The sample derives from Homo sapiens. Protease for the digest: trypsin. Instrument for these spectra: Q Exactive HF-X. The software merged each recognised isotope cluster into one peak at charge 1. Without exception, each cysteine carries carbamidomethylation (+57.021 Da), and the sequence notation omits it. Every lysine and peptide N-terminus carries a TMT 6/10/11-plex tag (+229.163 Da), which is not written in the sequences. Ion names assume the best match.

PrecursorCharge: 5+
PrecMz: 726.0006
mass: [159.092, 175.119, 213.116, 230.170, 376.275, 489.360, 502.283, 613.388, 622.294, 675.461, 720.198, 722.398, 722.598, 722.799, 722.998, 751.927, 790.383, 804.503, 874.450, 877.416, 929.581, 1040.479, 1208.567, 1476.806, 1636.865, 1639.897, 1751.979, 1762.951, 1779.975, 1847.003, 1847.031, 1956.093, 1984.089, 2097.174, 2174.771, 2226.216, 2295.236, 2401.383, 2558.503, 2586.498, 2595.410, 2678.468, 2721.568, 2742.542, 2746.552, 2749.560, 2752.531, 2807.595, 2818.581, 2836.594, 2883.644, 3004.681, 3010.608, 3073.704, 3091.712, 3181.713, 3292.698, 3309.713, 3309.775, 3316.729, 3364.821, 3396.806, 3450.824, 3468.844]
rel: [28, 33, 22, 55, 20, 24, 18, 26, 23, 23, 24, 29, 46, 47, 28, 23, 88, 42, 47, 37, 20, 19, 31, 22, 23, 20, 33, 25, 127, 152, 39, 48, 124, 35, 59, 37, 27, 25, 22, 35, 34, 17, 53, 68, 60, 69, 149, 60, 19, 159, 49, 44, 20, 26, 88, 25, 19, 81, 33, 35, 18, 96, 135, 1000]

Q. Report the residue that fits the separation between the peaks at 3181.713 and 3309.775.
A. The distance between the peaks is 128.062, which fits the residue mass of glutamine (Q), 128.059.

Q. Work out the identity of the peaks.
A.
y1 +R	175.119
y5	622.294
y7 +PA	790.383
y8 +S	877.416
y9 +Y	1040.479
y11 +PA	1208.567
y13 +AK	1636.865
y15 +PI	1847.003
y21	2752.531
y26	3181.713
y27 +Q	3309.775
b3 +SQG	502.283
b7	874.450
b11	1476.806
b13 +FR	1779.975
b19	2586.498
b20 +Y	2749.560
b21 +S	2836.594
b23 +PA	3004.681
b24 +S	3091.712
b26 +WS	3364.821
b13-NH3	1762.951
b17-NH3	2401.383
b21-H2O	2818.581
b24-H2O	3073.704
a13	1751.979
a19	2558.503
a20	2721.568
precursor-H2O 5+	722.398
precursor-NH3 5+	722.598
Imm-W	159.092
cleaved tag	230.170
precursor-NH3 5+ 13C	722.799
precursor-NH3 5+ 13C2	722.998

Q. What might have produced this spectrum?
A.
* SQGLSGDKTSGFRPIAKPAYSPASWSSR [very strong]

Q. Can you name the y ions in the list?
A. y1, y5, y7, y8, y9, y11, y13, y15, y21, y26 and y27.

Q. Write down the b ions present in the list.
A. b3, b7, b11, b13, b19, b20, b21, b23, b24 and b26.

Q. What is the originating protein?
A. Plakophilin-3 (PKP3, Q9Y446), residues 95 to 122.

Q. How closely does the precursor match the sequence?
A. With a calculated m/z of 725.9997, the error comes to +1.2 ppm.